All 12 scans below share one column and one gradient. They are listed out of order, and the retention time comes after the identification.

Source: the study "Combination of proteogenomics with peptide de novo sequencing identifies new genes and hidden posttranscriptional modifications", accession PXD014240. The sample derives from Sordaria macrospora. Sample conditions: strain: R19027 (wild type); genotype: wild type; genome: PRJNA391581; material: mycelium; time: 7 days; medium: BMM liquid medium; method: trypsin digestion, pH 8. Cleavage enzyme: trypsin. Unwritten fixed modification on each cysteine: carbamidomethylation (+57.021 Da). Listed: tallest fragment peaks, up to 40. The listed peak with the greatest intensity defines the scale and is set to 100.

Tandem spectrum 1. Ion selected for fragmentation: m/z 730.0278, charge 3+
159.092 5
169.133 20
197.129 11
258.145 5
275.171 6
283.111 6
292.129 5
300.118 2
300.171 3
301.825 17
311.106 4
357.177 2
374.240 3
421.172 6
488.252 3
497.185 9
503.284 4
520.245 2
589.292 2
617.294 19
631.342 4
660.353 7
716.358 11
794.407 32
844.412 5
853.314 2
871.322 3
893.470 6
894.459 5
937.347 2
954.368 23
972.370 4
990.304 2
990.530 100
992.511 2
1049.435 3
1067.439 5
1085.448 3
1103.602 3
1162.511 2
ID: M(+15.99)YWGTSETLLPVYQEVQK [0.99]
Fragment matches: {"275.171": "y2", "374.240": "y3", "503.284": "y4", "631.342": "y5", "794.407": "y6", "893.470": "y7", "990.530": "y8", "1103.602": "y9", "311.106": "b2", "497.185": "b3", "871.322": "b7", "972.370": "b8", "1085.448": "b9", "258.145": "y2-NH3", "853.314": "b7-H2O", "954.368": "b8-H2O", "1067.439": "b9-H2O", "283.111": "a2", "169.133": "int PV-CO", "197.129": "int PV", "292.129": "int YQ", "357.177": "int QEV", "421.172": "int YQE", "488.252": "int PVYQ", "617.294": "int PVYQE", "716.358": "int PVYQEV", "159.092": "Imm-W"}
RT: 77.0 min

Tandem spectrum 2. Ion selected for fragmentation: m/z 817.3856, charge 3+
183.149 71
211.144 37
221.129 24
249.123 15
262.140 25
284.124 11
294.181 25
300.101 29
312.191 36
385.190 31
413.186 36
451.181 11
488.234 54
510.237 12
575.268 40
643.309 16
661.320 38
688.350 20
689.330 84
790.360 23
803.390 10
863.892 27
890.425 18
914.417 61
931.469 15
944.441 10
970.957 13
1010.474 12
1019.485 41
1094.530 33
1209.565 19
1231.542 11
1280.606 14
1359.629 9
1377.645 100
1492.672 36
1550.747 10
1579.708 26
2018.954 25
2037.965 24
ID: (-17.03)-QGMLPLTFSDPADYDKLSPEDK [0.99]
Fragment matches: {"262.140": "y2", "488.234": "y4", "575.268": "y5", "688.350": "y6", "931.469": "y8", "1094.530": "y9", "1209.565": "y10", "1280.606": "y11", "1377.645": "y12", "689.330": "y12++", "1492.672": "y13", "1579.708": "y14", "790.360": "y14++", "863.892": "y15++", "914.417": "y16++", "970.957": "y17++", "2037.965": "y18", "1019.485": "y18++", "300.101": "b3", "413.186": "b4", "510.237": "b5", "1359.629": "y12-H2O", "1010.474": "y18-H2O++", "385.190": "a4", "183.149": "int LP-CO", "211.144": "int LP", "221.129": "int TF-CO", "249.123": "int TF", "284.124": "int DPA", "294.181": "int PLT-H2O", "312.191": "int PLT", "451.181": "int TFSD", "661.320": "int PLTFSD"}
RT: 90.5 min

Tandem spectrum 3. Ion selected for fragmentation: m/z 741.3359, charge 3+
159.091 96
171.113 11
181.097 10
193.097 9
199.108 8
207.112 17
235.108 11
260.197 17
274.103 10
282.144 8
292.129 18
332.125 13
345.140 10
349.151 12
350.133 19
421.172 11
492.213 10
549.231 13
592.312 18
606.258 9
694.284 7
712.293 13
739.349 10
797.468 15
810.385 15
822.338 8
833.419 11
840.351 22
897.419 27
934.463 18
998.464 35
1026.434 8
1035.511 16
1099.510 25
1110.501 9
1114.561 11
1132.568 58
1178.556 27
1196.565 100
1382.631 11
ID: FSDAAGYQWPTTSAM(+15.99)GSGMKL [0.98]
Fragment matches: {"260.197": "y2", "592.312": "y6", "739.349": "y7", "810.385": "y8", "897.419": "y9", "998.464": "y10", "1099.510": "y11", "1196.565": "y12", "235.108": "b2", "350.133": "b3", "421.172": "b4", "492.213": "b5", "549.231": "b6", "712.293": "b7", "840.351": "b8", "1026.434": "b9", "833.419": "y9-CH4SO", "934.463": "y10-CH4SO", "1035.511": "y11-CH4SO", "1132.568": "y12-CH4SO", "1178.556": "y12-H2O", "332.125": "b3-H2O", "694.284": "b7-H2O", "822.338": "b8-H2O", "207.112": "a2", "171.113": "int PT-CO", "181.097": "int PT-H2O", "199.108": "int PT", "274.103": "int SDA", "292.129": "int YQ", "345.140": "int SDAA", "349.151": "int GYQ", "159.091": "Imm-W"}
RT: 64.9 min

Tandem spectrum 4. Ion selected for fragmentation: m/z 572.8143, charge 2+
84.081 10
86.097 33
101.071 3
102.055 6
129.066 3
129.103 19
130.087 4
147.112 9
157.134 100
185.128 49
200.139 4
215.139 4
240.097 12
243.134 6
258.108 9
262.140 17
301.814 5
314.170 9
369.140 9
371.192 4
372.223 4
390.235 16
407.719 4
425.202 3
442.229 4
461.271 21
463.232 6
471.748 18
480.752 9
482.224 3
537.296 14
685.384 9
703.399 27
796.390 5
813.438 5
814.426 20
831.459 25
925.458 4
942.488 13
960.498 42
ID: ALEQELAKDK [0.99]
Fragment matches: {"147.112": "y1", "262.140": "y2", "390.235": "y3", "461.271": "y4", "703.399": "y6", "831.459": "y7", "960.498": "y8", "480.752": "y8++", "537.296": "y9++", "185.128": "b2", "314.170": "b3", "442.229": "b4", "129.103": "y1-H2O", "130.087": "y1-NH3", "372.223": "y3-H2O", "685.384": "y6-H2O", "813.438": "y7-H2O", "814.426": "y7-NH3", "407.719": "y7-NH3++", "942.488": "y8-H2O", "471.748": "y8-H2O++", "425.202": "b4-NH3", "157.134": "a2", "200.139": "int AK", "215.139": "int LE-CO", "240.097": "int EQ-H2O", "243.134": "int LE", "258.108": "int EQ", "371.192": "int LEQ", "84.081": "Imm-K-NH3", "86.097": "Imm-L/I", "101.071": "Imm-Q", "102.055": "Imm-E"}
RT: 11.7 min

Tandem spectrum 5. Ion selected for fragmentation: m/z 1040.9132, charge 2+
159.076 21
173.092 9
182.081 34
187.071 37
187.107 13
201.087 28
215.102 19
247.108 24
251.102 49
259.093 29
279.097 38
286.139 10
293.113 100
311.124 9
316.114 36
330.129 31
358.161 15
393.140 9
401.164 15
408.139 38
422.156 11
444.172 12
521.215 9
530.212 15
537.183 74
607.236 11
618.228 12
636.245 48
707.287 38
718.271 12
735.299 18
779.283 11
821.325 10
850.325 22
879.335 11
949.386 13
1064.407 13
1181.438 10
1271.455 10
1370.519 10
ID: DYEEVAGDYNDVDVDAEY [0.99]
Fragment matches: {"182.081": "y1", "311.124": "y2", "279.097": "b2", "408.139": "b3", "537.183": "b4", "636.245": "b5", "707.287": "b6", "879.335": "b8", "1271.455": "b11", "293.113": "y2-H2O", "251.102": "a2", "159.076": "int DA-CO", "173.092": "int AE-CO", "187.071": "int DA", "187.107": "int DV-CO", "201.087": "int AE", "215.102": "int DV", "259.093": "int EE", "286.139": "int VDA", "316.114": "int DAE", "330.129": "int DVD", "358.161": "int EEV", "393.140": "int DYN", "401.164": "int DVDA", "422.156": "int YEE", "444.172": "int NDVD"}
RT: 73.1 min

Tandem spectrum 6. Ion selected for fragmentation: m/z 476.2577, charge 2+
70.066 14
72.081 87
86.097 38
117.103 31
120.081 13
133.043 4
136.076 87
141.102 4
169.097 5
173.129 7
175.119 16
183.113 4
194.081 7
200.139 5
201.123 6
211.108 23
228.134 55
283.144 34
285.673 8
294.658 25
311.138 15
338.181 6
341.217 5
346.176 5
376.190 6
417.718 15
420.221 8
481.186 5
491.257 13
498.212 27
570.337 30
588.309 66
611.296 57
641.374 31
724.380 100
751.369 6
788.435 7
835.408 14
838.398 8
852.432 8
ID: VQILCYR [0.99]
Fragment matches: {"175.119": "y1", "338.181": "y2", "498.212": "y3", "611.296": "y4", "724.380": "y5", "852.432": "y6", "228.134": "b2", "341.217": "b3", "481.186": "y3-NH3", "835.408": "y6-NH3", "211.108": "b2-NH3", "200.139": "a2", "72.081": "Imm-V", "86.097": "Imm-L/I", "133.043": "Imm-C(cam)", "136.076": "Imm-Y"}
RT: 34.8 min

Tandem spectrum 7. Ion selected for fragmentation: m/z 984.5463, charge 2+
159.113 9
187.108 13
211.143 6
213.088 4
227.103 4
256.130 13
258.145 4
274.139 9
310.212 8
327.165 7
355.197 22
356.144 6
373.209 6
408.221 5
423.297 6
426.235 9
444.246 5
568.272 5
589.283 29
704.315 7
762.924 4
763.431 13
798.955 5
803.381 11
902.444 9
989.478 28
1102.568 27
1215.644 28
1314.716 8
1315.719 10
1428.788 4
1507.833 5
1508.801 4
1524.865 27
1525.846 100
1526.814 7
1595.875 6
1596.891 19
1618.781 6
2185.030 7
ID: SVSVAPLVLLSVVDHYNR [0.99]
Fragment matches: {"589.283": "y4", "704.315": "y5", "803.381": "y6", "902.444": "y7", "989.478": "y8", "1102.568": "y9", "1215.644": "y10", "1314.716": "y11", "1524.865": "y13", "762.924": "y13++", "1595.875": "y14", "187.108": "b2", "274.139": "b3", "373.209": "b4", "444.246": "b5", "1507.833": "y13-NH3", "256.130": "b3-H2O", "355.197": "b4-H2O", "426.235": "b5-H2O", "159.113": "a2", "211.143": "int PL", "258.145": "int SVA", "310.212": "int PLV", "423.297": "int PLVL", "1315.719": "y11 isotope"}
RT: 90.1 min

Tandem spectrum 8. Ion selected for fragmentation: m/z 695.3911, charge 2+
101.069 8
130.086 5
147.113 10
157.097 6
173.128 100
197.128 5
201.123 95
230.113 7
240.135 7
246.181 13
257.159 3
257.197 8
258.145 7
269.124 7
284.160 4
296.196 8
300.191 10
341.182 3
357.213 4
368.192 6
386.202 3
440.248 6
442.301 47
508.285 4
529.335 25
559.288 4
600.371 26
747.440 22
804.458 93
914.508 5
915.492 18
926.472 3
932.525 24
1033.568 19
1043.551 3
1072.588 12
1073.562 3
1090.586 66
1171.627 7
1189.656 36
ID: TVVGTQGFASPVVK [0.99]
Fragment matches: {"147.113": "y1", "246.181": "y2", "442.301": "y4", "529.335": "y5", "600.371": "y6", "747.440": "y7", "804.458": "y8", "932.525": "y9", "1033.568": "y10", "1090.586": "y11", "1189.656": "y12", "201.123": "b2", "300.191": "b3", "357.213": "b4", "130.086": "y1-NH3", "914.508": "y9-H2O", "915.492": "y9-NH3", "508.285": "y10-H2O++", "1072.588": "y11-H2O", "1073.562": "y11-NH3", "440.248": "b5-H2O", "173.128": "a2", "157.097": "int VG", "197.128": "int PV", "230.113": "int TQ", "240.135": "int VGT-H2O", "258.145": "int VGT", "284.160": "int SPV", "296.196": "int PVV", "386.202": "int VGTQ"}
RT: 44.2 min

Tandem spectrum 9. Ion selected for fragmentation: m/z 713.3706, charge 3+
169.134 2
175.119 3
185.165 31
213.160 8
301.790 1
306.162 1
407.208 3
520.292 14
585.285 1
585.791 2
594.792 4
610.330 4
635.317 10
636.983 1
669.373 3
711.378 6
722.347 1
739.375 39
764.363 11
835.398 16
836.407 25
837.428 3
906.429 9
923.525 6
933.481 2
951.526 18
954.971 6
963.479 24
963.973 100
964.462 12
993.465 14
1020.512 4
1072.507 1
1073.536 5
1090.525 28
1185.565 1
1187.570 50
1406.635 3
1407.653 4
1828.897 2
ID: LVPVREQEPPSAAEDITMR [0.99]
Fragment matches: {"175.119": "y1", "306.162": "y2", "407.208": "y3", "520.292": "y4", "635.317": "y5", "764.363": "y6", "835.398": "y7", "906.429": "y8", "993.465": "y9", "1090.525": "y10", "1187.570": "y11", "1828.897": "y16", "963.479": "y17++", "213.160": "b2", "951.526": "b8", "1072.507": "y10-H2O", "585.285": "y11-H2O++", "954.971": "y17-NH3++", "185.165": "a2", "610.330": "int PVREQ", "739.375": "int PVREQE"}
RT: 42.7 min

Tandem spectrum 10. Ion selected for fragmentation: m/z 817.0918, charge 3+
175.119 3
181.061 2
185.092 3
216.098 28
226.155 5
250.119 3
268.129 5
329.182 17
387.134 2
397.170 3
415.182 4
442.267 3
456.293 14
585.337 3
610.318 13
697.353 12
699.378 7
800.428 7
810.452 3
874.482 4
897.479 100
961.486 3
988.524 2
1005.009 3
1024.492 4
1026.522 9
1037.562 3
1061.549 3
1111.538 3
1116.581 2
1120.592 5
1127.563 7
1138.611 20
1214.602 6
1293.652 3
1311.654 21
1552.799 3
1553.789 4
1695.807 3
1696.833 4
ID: SQIISPKPDATPSTEPTNEPALR [0.99]
Fragment matches: {"175.119": "y1", "456.293": "y4", "585.337": "y5", "699.378": "y6", "800.428": "y7", "897.479": "y8", "1026.522": "y9", "1127.563": "y10", "1214.602": "y11", "1311.654": "y12", "1695.807": "y16", "216.098": "b2", "329.182": "b3", "442.267": "b4", "1037.562": "b10", "1138.611": "b11", "1552.799": "b15", "1293.652": "y12-H2O", "1120.592": "b11-H2O", "185.092": "int SP", "226.155": "int PK", "415.182": "int PSTE", "610.318": "int PKPDAT"}
RT: 39.7 min

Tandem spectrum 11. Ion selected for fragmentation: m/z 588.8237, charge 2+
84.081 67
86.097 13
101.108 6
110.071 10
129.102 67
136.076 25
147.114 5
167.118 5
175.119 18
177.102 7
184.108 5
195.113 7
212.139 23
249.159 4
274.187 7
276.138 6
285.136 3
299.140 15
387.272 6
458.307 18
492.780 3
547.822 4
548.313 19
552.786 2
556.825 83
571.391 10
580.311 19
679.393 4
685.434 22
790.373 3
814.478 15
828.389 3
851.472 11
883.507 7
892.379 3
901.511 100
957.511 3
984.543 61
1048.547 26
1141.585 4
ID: KM(+15.99)SENLAIVR [0.99]
Fragment matches: {"175.119": "y1", "274.187": "y2", "387.272": "y3", "458.307": "y4", "571.391": "y5", "685.434": "y6", "814.478": "y7", "901.511": "y8", "1048.547": "y9", "276.138": "b2", "790.373": "b7", "883.507": "y8-H2O", "984.543": "y9-CH4SO", "212.139": "b2-CH4SO", "101.108": "a1", "556.825": "prec-CH4SO++", "580.311": "prec-NH3++", "84.081": "Imm-K-NH3", "86.097": "Imm-L/I"}
RT: 15.6 min

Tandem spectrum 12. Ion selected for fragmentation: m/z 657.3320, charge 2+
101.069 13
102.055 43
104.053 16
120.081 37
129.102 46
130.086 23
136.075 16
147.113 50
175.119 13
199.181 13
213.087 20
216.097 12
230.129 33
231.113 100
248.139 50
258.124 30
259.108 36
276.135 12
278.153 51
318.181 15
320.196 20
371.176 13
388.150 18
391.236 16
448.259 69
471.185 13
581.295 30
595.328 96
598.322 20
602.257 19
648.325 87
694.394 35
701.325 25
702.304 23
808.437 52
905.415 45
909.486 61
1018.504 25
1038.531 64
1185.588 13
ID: QFETNVFGLMK [0.99]
Fragment matches: {"147.113": "y1", "278.153": "y2", "391.236": "y3", "448.259": "y4", "595.328": "y5", "694.394": "y6", "808.437": "y7", "909.486": "y8", "1038.531": "y9", "1185.588": "y10", "276.135": "b2", "129.102": "y1-H2O", "130.086": "y1-NH3", "258.124": "b2-H2O", "259.108": "b2-NH3", "388.150": "b3-NH3", "602.257": "b5-H2O", "701.325": "b6-H2O", "702.304": "b6-NH3", "905.415": "b8-H2O", "1018.504": "b9-H2O", "101.069": "a1", "248.139": "a2", "648.325": "prec-H2O++", "216.097": "int TN", "318.181": "int FGL", "102.055": "Imm-E", "104.053": "Imm-M", "120.081": "Imm-F"}
RT: 66.5 min